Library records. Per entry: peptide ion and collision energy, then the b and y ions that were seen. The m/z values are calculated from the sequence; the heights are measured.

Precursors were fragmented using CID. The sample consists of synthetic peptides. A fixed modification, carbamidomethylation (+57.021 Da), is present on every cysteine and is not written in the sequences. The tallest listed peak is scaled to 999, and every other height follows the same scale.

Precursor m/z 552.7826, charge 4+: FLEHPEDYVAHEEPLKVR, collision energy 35
```text
172.460 (I=1) (y4+++)
175.119 (I=18) (y1)
258.187 (I=5) (y4++)
261.160 (I=140) (b2)
264.134 (I=4) (b4++)
274.187 (I=35) (y2)
306.713 (I=162) (y5++)
336.526 (I=98) (y8+++)
360.205 (I=136) (y9+++)
371.235 (I=39) (y6++)
377.182 (I=7) (b6++)
390.202 (I=30) (b3)
393.228 (I=83) (y10+++)
402.282 (I=86) (y3)
434.695 (I=30) (b7++)
435.756 (I=37) (y7++)
446.875 (I=42) (b11+++)
447.582 (I=418) (y11+++)
485.925 (I=31) (y12+++)
489.889 (I=28) (b12+++)
504.285 (I=487) (y8++)
515.366 (I=38) (y4)
516.227 (I=214) (b8++)
527.261 (I=204) (b4)
539.804 (I=486) (y9++)
565.761 (I=26) (b9++)
589.338 (I=129) (y10++)
601.280 (I=156) (b10++)
612.419 (I=134) (y5)
624.314 (I=13) (b5)
669.809 (I=45) (b11++)
670.870 (I=136) (y11++)
678.670 (I=15) (b17+++)
728.383 (I=205) (y12++)
734.331 (I=68) (b12++)
741.462 (I=92) (y6)
753.357 (I=24) (b6)
792.904 (I=104) (y13++)
798.852 (I=208) (b13++)
841.431 (I=999) (y14++)
847.378 (I=28) (b14++)
868.384 (I=157) (b7)
870.504 (I=117) (y7)
903.920 (I=13) (b15++)
909.960 (I=21) (y15++)
967.968 (I=2) (b16++)
974.482 (I=3) (y16++)
1007.563 (I=12) (y8)
1017.502 (I=2) (b17++)
1031.447 (I=111) (b8)
1078.600 (I=10) (y9)
1130.515 (I=34) (b9)
1177.669 (I=1) (y10)
1201.552 (I=22) (b10)
1338.611 (I=1) (b11)
1596.697 (I=1) (b13)
```

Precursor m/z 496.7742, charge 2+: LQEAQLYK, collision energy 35
```text
147.113 (I=10) (y1)
242.150 (I=271) (b2)
310.176 (I=59) (y2)
371.193 (I=69) (b3)
423.260 (I=48) (y3)
440.232 (I=83) (y7++)
442.230 (I=17) (b4)
551.319 (I=34) (y4)
570.288 (I=14) (b5)
622.356 (I=171) (y5)
683.372 (I=31) (b6)
751.398 (I=999) (y6)
846.436 (I=58) (b7)
879.457 (I=35) (y7)
```

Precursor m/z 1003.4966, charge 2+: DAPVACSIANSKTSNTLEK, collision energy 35
```text
284.124 (I=4) (b3)
383.193 (I=32) (b4)
389.239 (I=27) (y3)
454.230 (I=48) (b5)
490.287 (I=34) (y4)
504.272 (I=3) (y9++)
561.293 (I=2) (y10++)
596.812 (I=9) (y11++)
604.330 (I=31) (y5)
614.260 (I=31) (b6)
653.354 (I=15) (y12++)
658.319 (I=2) (b13++)
691.362 (I=98) (y6)
696.870 (I=28) (y13++)
701.292 (I=29) (b7)
758.857 (I=12) (b15++)
776.885 (I=105) (y14++)
792.410 (I=188) (y7)
809.380 (I=15) (b16++)
812.404 (I=162) (y15++)
814.376 (I=67) (b8)
861.938 (I=29) (y16++)
865.923 (I=17) (b17++)
885.413 (I=76) (b9)
910.465 (I=999) (y17++)
920.505 (I=95) (y8)
930.444 (I=35) (b18++)
945.983 (I=495) (y18++)
999.456 (I=1) (b10)
1007.537 (I=39) (y9)
1086.488 (I=47) (b11)
1121.580 (I=271) (y10)
1192.617 (I=460) (y11)
1214.583 (I=18) (b12)
1305.701 (I=120) (y12)
1315.631 (I=52) (b13)
1392.733 (I=192) (y13)
1402.663 (I=18) (b14)
1516.706 (I=29) (b15)
1552.764 (I=138) (y14)
1617.754 (I=20) (b16)
1623.801 (I=91) (y15)
1722.869 (I=16) (y16)
1730.838 (I=23) (b17)
1819.922 (I=4) (y17)
1859.880 (I=13) (b18)
```

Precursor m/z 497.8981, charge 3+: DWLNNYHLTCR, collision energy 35
```text
168.078 (I=1) (y2++)
175.119 (I=6) (y1)
218.602 (I=1) (y3++)
275.144 (I=13) (y4++)
302.114 (I=124) (b2)
335.150 (I=2) (y2)
343.674 (I=7) (y5++)
415.198 (I=23) (b3)
425.205 (I=18) (y6++)
436.197 (I=8) (y3)
472.206 (I=6) (b7++)
482.227 (I=30) (y7++)
529.241 (I=6) (b4)
539.248 (I=178) (y8++)
549.281 (I=9) (y4)
579.272 (I=3) (b9++)
595.790 (I=999) (y9++)
643.283 (I=5) (b5)
659.288 (I=2) (b10++)
686.340 (I=5) (y5)
688.830 (I=3) (y10++)
806.347 (I=1) (b6)
849.404 (I=1) (y6)
943.406 (I=1) (b7)
963.447 (I=1) (y7)
1077.489 (I=1) (y8)
```

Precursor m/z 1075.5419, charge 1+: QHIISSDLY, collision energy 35
```text
379.209 (I=100) (b3)
410.192 (I=2) (y3)
492.293 (I=72) (b4)
497.224 (I=5) (y4)
579.325 (I=39) (b5)
584.256 (I=43) (y5)
666.357 (I=48) (b6)
697.340 (I=129) (y6)
781.384 (I=196) (b7)
810.424 (I=85) (y7)
894.468 (I=999) (b8)
947.483 (I=30) (y8)
```

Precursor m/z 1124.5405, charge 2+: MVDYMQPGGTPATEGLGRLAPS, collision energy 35
```text
346.143 (I=12) (b3)
387.224 (I=3) (y4)
509.206 (I=33) (b4)
536.293 (I=4) (y11++)
543.325 (I=27) (y5)
600.346 (I=76) (y6)
635.344 (I=6) (y13++)
640.247 (I=78) (b5)
692.365 (I=21) (y15++)
713.430 (I=19) (y7)
740.891 (I=48) (y16++)
768.305 (I=232) (b6)
770.452 (I=110) (y8)
804.921 (I=31) (y17++)
865.358 (I=15) (b7)
870.441 (I=19) (y18++)
899.495 (I=62) (y9)
922.380 (I=36) (b8)
951.973 (I=34) (y19++)
979.401 (I=119) (b9)
987.974 (I=154) (b19++)
1000.542 (I=136) (y10)
1059.020 (I=21) (y21++)
1072.019 (I=52) (b21++)
1080.449 (I=185) (b10)
1168.632 (I=412) (y12)
1177.502 (I=2) (b11)
1248.539 (I=30) (b12)
1269.680 (I=49) (y13)
1326.701 (I=44) (y14)
1349.586 (I=21) (b13)
1383.723 (I=44) (y15)
1478.629 (I=42) (b14)
1480.775 (I=999) (y16)
1535.651 (I=8) (b15)
1608.834 (I=79) (y17)
1648.734 (I=42) (b16)
1705.756 (I=8) (b17)
1739.875 (I=21) (y18)
1861.857 (I=15) (b18)
1902.938 (I=2) (y19)
1974.941 (I=31) (b19)
```

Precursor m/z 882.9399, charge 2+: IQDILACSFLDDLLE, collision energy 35
```text
261.145 (I=9) (y2)
357.177 (I=27) (b3)
374.229 (I=21) (y3)
470.261 (I=71) (b4)
489.255 (I=19) (y4)
583.345 (I=92) (b5)
604.282 (I=45) (y5)
654.382 (I=148) (b6)
717.367 (I=123) (y6)
814.413 (I=84) (b7)
864.435 (I=999) (y7)
901.445 (I=25) (b8)
951.467 (I=105) (y8)
1048.513 (I=43) (b9)
1111.498 (I=105) (y9)
1161.597 (I=60) (b10)
1182.535 (I=132) (y10)
1276.624 (I=30) (b11)
1295.619 (I=70) (y11)
1391.651 (I=37) (b12)
1408.703 (I=9) (y12)
1504.735 (I=59) (b13)
1523.730 (I=34) (y13)
1617.819 (I=4) (b14)
```

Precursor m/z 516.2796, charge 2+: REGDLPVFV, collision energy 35
```text
265.155 (I=280) (y2)
286.145 (I=4) (b5++)
286.151 (I=4) (b2)
334.672 (I=17) (b6++)
343.172 (I=1) (b3)
364.223 (I=3) (y3)
384.206 (I=29) (b7++)
457.740 (I=999) (b8++)
461.276 (I=117) (y4)
571.283 (I=127) (b5)
574.360 (I=9) (y5)
668.336 (I=5) (b6)
689.387 (I=1) (y6)
746.408 (I=3) (y7)
767.405 (I=513) (b7)
914.473 (I=116) (b8)
```

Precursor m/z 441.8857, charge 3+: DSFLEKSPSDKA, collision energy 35
```text
167.092 (I=16) (y3++)
203.066 (I=173) (b2)
218.150 (I=23) (y2)
259.134 (I=516) (y5++)
302.650 (I=90) (y6++)
333.177 (I=78) (y3)
350.135 (I=124) (b3)
360.682 (I=59) (b6++)
366.698 (I=149) (y7++)
404.198 (I=210) (b7++)
420.209 (I=196) (y4)
431.219 (I=304) (y8++)
452.724 (I=21) (b8++)
463.219 (I=89) (b4)
487.761 (I=999) (y9++)
496.240 (I=24) (b9++)
517.262 (I=329) (y5)
553.754 (I=68) (b10++)
561.295 (I=762) (y10++)
592.261 (I=126) (b5)
604.294 (I=72) (y6)
604.812 (I=102) (y11++)
720.356 (I=39) (b6)
732.389 (I=8) (y7)
807.388 (I=122) (b7)
861.431 (I=1) (y8)
1106.500 (I=1) (b10)
```